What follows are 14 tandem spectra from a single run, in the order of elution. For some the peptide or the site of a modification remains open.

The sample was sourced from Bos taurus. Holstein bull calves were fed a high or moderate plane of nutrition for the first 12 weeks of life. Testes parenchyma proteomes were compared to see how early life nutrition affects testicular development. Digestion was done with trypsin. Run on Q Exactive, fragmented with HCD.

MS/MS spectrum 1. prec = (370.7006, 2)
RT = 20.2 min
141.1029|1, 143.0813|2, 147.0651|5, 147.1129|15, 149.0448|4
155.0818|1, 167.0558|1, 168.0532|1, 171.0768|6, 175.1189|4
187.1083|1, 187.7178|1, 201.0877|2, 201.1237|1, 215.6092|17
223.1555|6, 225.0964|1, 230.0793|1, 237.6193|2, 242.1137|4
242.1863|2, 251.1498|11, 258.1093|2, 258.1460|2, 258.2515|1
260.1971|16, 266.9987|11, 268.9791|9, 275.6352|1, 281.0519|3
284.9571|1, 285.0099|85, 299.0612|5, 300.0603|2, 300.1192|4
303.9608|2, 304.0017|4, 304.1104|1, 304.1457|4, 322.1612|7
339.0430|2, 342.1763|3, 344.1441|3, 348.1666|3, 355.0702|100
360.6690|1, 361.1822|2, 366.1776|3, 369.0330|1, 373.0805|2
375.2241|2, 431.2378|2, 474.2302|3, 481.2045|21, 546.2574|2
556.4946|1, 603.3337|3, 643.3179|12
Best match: unassigned

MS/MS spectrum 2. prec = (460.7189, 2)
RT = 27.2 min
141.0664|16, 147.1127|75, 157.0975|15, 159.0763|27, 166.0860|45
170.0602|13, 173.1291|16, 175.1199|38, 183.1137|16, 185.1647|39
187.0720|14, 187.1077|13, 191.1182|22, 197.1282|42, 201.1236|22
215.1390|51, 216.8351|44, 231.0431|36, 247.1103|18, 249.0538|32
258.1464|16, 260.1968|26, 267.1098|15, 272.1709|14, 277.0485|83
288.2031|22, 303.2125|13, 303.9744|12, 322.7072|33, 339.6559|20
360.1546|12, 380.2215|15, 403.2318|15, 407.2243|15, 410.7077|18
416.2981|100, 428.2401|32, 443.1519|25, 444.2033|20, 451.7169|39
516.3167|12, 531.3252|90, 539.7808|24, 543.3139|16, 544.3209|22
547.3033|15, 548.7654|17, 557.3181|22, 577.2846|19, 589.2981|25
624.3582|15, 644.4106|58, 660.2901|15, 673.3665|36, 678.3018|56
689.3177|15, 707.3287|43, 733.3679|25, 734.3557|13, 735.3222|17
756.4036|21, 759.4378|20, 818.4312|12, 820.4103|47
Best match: not identified

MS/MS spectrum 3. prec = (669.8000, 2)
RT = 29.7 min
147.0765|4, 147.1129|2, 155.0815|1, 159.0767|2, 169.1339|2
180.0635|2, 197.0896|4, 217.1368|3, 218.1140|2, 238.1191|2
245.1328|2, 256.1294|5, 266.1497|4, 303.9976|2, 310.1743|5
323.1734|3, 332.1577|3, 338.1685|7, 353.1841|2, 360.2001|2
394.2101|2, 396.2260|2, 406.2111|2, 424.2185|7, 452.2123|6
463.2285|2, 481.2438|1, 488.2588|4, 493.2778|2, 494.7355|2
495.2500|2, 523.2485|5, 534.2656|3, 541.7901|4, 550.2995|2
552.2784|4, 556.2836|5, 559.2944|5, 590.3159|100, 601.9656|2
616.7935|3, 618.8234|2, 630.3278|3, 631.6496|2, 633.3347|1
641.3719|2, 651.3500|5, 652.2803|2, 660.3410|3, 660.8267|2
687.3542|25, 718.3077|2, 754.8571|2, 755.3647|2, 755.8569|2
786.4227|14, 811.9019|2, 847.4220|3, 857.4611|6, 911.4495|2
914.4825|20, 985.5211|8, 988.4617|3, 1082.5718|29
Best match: no reliable match

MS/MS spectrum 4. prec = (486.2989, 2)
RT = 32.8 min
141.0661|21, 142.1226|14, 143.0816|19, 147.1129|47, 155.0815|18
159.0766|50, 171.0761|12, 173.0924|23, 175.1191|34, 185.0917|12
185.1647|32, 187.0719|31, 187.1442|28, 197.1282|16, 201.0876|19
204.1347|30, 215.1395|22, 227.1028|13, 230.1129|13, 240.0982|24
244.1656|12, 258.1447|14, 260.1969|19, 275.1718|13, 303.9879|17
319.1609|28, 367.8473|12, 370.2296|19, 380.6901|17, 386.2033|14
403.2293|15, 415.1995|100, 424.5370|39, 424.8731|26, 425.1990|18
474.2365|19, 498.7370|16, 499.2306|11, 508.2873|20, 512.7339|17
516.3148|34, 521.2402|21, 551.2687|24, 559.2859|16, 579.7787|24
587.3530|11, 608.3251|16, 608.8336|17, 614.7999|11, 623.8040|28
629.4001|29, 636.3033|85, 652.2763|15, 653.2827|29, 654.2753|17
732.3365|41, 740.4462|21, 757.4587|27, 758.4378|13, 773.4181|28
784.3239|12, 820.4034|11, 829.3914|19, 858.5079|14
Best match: LTQIIQQK - 98%
Peak annotations:
  147.1129 y1
  187.1442 a2
  197.1282 b2-H2O
  215.1395 b2
  258.1447 y2-NH3
  275.1718 y2
  386.2033 y3-NH3
  403.2293 y3
  516.3148 y4
  629.4001 y5
  757.4587 y6
  858.5079 y7

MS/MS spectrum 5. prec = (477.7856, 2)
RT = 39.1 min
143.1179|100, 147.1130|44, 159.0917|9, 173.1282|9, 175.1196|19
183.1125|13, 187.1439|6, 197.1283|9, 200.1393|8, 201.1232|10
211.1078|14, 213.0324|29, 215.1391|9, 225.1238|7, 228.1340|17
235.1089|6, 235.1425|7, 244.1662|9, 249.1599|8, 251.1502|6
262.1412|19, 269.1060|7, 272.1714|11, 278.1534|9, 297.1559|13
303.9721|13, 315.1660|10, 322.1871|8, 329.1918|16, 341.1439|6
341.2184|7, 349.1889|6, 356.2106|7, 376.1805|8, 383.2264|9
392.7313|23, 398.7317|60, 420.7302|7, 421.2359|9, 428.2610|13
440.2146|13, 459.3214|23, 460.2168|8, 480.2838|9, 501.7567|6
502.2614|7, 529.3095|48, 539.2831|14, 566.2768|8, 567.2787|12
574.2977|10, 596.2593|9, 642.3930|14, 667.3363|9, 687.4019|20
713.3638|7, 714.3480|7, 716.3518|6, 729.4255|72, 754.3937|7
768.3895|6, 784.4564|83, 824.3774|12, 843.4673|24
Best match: not identified
Several fragments fit a peptide of similar m/z: LNSLTVGPR [z=2] - y1 175.1196, b2 228.1340, y2 272.1714, b3 315.1660, y3 329.1918, y4 428.2610, y5 529.3095, y6 642.3930, y7 729.4255, y8 843.4673

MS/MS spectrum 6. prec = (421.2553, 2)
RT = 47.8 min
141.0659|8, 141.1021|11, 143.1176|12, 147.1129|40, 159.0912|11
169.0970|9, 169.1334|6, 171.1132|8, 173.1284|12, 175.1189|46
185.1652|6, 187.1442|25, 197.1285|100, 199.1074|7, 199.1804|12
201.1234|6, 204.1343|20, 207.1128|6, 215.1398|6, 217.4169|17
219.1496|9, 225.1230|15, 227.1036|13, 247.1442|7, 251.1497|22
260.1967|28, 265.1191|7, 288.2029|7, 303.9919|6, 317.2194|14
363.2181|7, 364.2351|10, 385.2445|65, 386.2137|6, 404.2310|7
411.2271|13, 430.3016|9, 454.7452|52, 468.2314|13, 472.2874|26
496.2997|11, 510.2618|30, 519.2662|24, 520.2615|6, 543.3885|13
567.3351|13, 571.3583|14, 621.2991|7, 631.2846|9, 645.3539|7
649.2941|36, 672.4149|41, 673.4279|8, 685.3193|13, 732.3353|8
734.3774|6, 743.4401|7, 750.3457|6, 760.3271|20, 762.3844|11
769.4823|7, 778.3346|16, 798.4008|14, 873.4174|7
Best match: unassigned
Several fragments fit a peptide of similar m/z: APEIIIGK [z=2] - y1 147.1129, b2 169.0970, y2 204.1343, y3 317.2194, b4 411.2271, y4 430.3016, y5 543.3885, y7 769.4823

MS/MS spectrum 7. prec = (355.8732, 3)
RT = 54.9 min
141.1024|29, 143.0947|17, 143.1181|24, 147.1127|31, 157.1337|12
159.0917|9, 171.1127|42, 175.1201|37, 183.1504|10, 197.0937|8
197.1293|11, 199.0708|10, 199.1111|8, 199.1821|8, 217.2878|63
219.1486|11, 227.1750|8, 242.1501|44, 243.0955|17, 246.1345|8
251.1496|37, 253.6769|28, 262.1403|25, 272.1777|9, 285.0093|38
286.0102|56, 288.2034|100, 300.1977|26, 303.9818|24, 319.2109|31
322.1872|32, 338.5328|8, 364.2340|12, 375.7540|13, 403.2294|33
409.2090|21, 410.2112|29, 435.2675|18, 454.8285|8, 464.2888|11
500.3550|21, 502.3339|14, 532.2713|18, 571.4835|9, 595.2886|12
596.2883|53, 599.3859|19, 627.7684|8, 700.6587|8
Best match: unidentified

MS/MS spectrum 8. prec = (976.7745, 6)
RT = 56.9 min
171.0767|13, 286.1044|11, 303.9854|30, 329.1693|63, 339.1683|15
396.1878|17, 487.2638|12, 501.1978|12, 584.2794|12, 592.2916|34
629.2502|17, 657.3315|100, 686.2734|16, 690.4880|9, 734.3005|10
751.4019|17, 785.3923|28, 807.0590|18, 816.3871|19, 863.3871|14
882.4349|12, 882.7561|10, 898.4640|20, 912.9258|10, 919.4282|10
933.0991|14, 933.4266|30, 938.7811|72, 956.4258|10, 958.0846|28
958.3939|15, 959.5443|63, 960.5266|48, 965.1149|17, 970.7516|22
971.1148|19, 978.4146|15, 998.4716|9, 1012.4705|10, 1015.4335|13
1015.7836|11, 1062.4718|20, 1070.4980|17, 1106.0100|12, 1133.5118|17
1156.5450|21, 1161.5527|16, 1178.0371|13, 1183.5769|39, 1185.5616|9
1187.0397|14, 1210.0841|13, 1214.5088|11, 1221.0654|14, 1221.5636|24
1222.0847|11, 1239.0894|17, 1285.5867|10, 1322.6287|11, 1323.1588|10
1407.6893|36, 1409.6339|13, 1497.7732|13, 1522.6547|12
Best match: unknown

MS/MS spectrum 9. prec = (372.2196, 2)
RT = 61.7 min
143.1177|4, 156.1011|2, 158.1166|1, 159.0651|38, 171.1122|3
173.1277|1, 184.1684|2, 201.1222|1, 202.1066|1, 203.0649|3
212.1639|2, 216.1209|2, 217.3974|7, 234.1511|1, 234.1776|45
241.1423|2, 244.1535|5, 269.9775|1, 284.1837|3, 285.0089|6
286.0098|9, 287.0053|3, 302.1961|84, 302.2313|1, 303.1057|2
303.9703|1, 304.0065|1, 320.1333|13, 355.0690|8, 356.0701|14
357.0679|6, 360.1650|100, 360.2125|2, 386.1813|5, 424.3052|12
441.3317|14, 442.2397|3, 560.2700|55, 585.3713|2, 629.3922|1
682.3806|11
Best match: unassigned

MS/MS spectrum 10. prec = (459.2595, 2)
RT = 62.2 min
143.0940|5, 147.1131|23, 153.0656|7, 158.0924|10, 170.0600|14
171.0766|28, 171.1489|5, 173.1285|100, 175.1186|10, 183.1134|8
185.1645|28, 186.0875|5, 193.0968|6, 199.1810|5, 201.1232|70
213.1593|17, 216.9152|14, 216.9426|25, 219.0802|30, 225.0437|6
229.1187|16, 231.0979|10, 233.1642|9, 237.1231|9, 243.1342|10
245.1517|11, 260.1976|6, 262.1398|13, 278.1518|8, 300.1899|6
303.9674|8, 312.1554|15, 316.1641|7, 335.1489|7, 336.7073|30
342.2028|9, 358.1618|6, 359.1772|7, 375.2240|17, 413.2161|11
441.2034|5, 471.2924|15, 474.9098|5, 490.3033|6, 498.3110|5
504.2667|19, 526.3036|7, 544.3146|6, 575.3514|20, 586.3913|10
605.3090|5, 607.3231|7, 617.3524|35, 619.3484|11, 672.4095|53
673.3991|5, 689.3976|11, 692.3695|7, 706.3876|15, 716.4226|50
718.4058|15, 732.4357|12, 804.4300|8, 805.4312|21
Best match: NALEIVMK - 80%
Peak annotations:
  147.1131 y1
  158.0924 a2
  186.0875 b2
  278.1518 y2
  490.3033 y4
  619.3484 y5
  732.4357 y6
Probable co-eluting peptide: SLVIELDK [z=2] - b2 201.1232, y2 262.1398, b3 300.1899, y3 375.2240, y4 504.2667, y5 617.3524, y6 716.4226

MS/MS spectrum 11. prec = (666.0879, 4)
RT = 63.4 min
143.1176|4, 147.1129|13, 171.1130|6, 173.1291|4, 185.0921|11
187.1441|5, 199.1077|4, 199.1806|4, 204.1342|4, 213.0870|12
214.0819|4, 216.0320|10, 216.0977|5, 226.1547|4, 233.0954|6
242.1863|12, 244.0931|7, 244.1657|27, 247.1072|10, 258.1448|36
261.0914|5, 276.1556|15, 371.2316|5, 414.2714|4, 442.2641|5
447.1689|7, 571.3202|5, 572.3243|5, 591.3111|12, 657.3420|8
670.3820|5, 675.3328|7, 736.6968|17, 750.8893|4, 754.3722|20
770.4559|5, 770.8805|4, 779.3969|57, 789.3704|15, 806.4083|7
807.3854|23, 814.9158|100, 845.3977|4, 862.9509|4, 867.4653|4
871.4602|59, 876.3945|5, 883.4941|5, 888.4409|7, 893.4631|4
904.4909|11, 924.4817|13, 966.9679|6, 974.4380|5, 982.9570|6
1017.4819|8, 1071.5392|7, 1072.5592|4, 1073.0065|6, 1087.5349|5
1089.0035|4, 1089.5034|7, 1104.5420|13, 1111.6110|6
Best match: none found

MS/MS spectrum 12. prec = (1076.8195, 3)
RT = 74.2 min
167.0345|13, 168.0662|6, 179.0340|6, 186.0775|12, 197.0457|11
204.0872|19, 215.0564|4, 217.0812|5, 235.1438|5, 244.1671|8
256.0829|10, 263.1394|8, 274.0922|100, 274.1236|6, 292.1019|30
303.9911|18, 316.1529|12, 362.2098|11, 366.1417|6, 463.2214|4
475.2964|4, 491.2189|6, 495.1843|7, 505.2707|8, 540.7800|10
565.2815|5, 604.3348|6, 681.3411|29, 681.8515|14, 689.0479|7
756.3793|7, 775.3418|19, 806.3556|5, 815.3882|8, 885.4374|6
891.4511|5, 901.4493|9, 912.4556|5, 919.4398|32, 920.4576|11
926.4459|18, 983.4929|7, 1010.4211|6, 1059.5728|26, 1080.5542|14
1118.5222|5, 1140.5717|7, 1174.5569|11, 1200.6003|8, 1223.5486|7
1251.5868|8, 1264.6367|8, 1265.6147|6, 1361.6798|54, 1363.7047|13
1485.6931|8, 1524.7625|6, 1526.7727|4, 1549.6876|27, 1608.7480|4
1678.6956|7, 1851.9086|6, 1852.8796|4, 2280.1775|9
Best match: unassigned

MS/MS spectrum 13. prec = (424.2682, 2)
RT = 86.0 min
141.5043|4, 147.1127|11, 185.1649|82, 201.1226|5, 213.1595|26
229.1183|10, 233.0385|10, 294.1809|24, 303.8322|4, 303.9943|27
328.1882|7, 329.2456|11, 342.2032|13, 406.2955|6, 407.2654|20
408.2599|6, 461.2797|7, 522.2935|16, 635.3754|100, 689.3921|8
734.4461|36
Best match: IVIDLFK - 95%
Peak annotations:
  147.1127 y1
  185.1649 a2
  201.1226 internal-ID-CO
  213.1595 b2
  229.1183 internal-ID
  294.1809 y2
  328.1882 internal-VID
  342.2032 internal-IDL
  407.2654 y3
  522.2935 y4
  635.3754 y5
  734.4461 y6

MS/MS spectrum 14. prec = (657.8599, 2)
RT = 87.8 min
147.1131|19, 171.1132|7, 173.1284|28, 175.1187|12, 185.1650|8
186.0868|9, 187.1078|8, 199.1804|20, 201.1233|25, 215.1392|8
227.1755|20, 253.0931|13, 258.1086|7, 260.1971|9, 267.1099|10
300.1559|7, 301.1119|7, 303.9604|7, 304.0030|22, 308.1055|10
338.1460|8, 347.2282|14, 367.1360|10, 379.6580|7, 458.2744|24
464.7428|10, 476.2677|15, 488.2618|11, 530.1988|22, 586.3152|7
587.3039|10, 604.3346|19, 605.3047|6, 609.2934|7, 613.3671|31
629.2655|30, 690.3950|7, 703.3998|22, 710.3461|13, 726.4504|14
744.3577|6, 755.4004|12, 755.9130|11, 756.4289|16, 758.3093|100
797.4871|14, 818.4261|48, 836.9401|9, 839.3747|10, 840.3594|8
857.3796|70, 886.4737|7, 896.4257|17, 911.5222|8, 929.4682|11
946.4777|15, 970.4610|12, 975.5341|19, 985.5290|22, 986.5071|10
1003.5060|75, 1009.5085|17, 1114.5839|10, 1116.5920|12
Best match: SLEGMALPLEVR - 75%
Peak annotations:
  173.1284 a2
  175.1187 y1
  201.1233 b2
  613.3671 y5
  726.4504 y6
  797.4871 y7
  1114.5839 y10